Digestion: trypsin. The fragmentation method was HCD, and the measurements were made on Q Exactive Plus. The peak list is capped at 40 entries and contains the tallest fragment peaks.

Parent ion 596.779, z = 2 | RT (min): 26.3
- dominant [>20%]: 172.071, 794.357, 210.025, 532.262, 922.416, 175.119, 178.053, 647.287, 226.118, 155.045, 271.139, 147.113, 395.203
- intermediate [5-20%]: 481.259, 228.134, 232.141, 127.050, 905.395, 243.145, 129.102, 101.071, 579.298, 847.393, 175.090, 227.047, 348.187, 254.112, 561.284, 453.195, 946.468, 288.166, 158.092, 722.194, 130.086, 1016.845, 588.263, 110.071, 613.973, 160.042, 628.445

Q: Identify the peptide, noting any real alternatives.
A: GNVQFDHYGR
Est. probability: 99%

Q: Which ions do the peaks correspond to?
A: y1 at 175.119, y2 at 232.141, y3 at 395.203, y4 at 532.262, y5 at 647.287, y6 at 794.357, y7 at 922.416, b2 at 172.071, b3 at 271.139, y1-NH3 at 158.092, y7-NH3 at 905.395, y7-NH3^2 at 453.195, b2-NH3 at 155.045, b3-NH3 at 254.112, a3 at 243.145, precursor-NH3^2 at 588.263, int VQ at 228.134, imm. Q at 101.071, imm. H at 110.071